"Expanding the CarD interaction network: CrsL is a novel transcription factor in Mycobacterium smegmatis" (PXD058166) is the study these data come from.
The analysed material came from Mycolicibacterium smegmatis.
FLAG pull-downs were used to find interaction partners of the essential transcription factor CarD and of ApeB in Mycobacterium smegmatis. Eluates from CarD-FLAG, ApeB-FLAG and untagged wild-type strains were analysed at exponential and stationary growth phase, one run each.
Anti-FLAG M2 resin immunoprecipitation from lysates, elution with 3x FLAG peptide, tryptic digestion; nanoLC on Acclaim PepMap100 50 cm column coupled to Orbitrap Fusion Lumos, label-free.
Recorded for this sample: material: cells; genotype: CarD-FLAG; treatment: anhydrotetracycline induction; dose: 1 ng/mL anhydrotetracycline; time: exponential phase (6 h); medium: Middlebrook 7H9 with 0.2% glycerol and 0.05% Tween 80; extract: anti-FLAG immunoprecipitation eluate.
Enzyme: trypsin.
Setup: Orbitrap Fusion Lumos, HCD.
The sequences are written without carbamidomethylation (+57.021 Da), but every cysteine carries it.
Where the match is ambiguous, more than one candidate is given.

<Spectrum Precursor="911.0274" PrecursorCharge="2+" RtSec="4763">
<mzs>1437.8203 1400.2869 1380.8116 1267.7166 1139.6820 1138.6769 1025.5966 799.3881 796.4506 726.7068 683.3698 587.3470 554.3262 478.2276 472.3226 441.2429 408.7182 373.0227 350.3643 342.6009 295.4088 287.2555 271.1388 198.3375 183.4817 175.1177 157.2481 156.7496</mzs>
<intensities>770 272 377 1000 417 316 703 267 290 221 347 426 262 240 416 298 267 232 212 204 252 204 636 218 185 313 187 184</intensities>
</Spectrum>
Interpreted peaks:
175.1177  y1
271.1388  b3
441.2429  b5
472.3226  y4
554.3262  b6
587.3470  y5
683.3698  b7
796.4506  b8
1025.5966  y9
1138.6769  y10
1139.6820  y10 13C
1267.7166  y11
1380.8116  y12
1437.8203  y13
Possible sequences:
1) AAQLGIELLPLDDLLAR 0.99
Error: -0.3 ppm; Matched intensity: 68%; Backbone bonds with an ion: 9 of 16; Source protein: D-3-phosphoglycerate dehydrogenase (serA, I7FJ29); Location: 179-195; Precursor neutral mass: 1820.040 Da; Stretches of unproven order: A1-Q3, L9-D12, L14-A16